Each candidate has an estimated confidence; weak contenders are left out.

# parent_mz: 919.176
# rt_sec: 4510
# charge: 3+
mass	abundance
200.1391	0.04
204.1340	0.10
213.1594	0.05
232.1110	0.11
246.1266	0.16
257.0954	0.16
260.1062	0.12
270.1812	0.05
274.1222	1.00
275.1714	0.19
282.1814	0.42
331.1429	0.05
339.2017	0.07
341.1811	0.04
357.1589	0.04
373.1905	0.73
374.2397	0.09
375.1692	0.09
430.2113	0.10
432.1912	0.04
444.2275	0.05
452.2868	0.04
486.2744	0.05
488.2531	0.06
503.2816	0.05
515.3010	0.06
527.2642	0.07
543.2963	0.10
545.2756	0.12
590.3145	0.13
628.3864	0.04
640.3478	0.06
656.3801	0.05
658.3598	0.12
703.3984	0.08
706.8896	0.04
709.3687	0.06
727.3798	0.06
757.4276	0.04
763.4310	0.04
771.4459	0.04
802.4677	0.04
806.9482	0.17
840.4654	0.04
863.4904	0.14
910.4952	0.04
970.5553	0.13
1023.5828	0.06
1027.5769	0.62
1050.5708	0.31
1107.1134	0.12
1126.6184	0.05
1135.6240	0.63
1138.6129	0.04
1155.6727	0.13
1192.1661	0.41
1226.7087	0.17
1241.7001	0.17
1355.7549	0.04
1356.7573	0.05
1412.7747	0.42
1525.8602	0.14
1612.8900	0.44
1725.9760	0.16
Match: LC[Carbamidomethyl]VLGLC[Carbamidomethyl]TLISLGEAKPQVLSEVAGK, very strong
Modifications: carbamidomethylation on C2 and carbamidomethylation on C7 | Intensity explained: 84% | Bond coverage: 21 of 25 | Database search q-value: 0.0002 | Residues whose order the peaks leave open: L1-C2, T8-L9, P17-Q18, G25-K26
Peak annotations:
m/z 204.1340: y2
m/z 275.1714: y3
m/z 374.2397: y4
m/z 503.2816: y5
m/z 590.3145: y6
m/z 703.3984: y7
m/z 802.4677: y8
m/z 1027.5769: y10
m/z 1155.6727: y11
m/z 1226.7087: y12
m/z 1355.7549: y13
m/z 1412.7747: y14
m/z 706.8896: y14²⁺
m/z 1525.8602: y15
m/z 763.4310: y15²⁺
m/z 1612.8900: y16
m/z 806.9482: y16²⁺
m/z 1725.9760: y17
m/z 863.4904: y17²⁺
m/z 970.5553: y19²⁺
m/z 1050.5708: y20²⁺
m/z 1107.1134: y21²⁺
m/z 1135.6240: y22²⁺
m/z 1192.1661: y23²⁺
m/z 1241.7001: y24²⁺
m/z 274.1222: b2
m/z 373.1905: b3
m/z 486.2744: b4
m/z 543.2963: b5
m/z 656.3801: b6
m/z 1126.6184: y22-H2O²⁺
m/z 246.1266: a2
m/z 515.3010: a5
m/z 628.3864: a6
m/z 200.1391: internal AK
m/z 213.1594: internal VL
m/z 232.1110: internal C[Carbamidomethyl]V-CO
m/z 260.1062: internal C[Carbamidomethyl]V
m/z 270.1812: internal VLG
m/z 331.1429: internal GLC[Carbamidomethyl]
m/z 357.1589: internal LC[Carbamidomethyl]T-H2O
m/z 375.1692: internal LC[Carbamidomethyl]T
m/z 430.2113: internal C[Carbamidomethyl]VLG
m/z 432.1912: internal GLC[Carbamidomethyl]T
m/z 444.2275: internal LGLC[Carbamidomethyl]
m/z 488.2531: internal LC[Carbamidomethyl]TL
m/z 1356.7573: y13 M+1

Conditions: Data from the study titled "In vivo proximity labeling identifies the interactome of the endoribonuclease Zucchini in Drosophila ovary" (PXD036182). Species: Drosophila melanogaster. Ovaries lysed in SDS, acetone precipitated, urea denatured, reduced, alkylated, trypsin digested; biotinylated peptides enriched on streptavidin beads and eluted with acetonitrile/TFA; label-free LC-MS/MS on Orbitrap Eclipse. The protease here was trypsin. Which instrument and fragmentation? Orbitrap Eclipse and HCD.